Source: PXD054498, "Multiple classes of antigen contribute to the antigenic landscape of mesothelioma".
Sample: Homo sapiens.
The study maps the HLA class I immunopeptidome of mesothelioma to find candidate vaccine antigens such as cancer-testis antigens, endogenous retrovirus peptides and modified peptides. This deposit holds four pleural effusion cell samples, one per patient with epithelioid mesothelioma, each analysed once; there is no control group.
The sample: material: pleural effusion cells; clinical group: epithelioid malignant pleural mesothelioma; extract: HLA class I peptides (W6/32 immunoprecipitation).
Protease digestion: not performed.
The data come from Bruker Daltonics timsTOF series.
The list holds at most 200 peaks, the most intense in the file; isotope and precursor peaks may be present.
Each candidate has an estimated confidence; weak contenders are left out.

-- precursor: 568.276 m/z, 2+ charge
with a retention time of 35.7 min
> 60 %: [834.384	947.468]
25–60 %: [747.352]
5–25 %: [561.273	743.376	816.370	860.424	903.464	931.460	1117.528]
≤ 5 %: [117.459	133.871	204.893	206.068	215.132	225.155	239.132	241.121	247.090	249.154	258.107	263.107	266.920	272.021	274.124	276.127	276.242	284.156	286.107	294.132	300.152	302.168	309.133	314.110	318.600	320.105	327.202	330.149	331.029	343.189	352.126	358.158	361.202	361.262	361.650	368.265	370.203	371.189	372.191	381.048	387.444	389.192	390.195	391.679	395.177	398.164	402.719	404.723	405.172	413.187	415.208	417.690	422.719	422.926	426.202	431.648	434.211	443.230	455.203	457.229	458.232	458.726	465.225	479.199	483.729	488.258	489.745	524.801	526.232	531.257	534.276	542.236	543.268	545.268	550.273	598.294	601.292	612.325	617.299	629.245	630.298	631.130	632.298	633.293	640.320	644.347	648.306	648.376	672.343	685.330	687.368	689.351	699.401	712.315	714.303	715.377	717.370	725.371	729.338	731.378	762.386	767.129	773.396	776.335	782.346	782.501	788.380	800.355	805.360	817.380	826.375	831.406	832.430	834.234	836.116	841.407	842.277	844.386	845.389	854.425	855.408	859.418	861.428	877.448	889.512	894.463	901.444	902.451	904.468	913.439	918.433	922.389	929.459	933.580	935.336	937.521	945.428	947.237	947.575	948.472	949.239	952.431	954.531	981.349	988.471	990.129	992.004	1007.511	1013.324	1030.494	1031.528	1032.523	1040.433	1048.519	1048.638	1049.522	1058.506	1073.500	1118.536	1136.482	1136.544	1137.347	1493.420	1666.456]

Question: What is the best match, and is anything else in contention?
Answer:
1. STLSWREAW, 0.99

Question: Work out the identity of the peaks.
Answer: y6 (834.38), y7 (947.47), y5 (747.35), b8 (931.46), y4 (561.27), b7 (860.42), y6-H2O (816.37), a8 (903.46), b3-H2O (284.16), b6 (731.38), y7-H2O (929.46), y4-H2O (543.27), a7 (832.43), a8 iso1 (904.47), b4-H2O (371.19), y7 iso1 (948.47), b8-H2O (913.44), y8 (1048.52), y6-H2O iso1 (817.38), y7-H2O++ (465.23), y5-H2O (729.34), y6++ (417.69), b7 iso1 (861.43), y8 iso1 (1049.52), b3 (302.17), y8-H2O (1030.49), b8-H2O++ (457.23), y3 (405.17), internal-WR (343.19), b4-H2O iso1 (372.19)

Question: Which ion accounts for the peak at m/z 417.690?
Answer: m/z 417.690, ion y6++, the last 6 residues (SWREAW), charge 2+.

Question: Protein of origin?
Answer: C-type mannose receptor 2 (MRC2, Q9UBG0), residues 255 to 263.

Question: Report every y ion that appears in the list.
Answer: y3, y4, y5, y6, y7 and y8.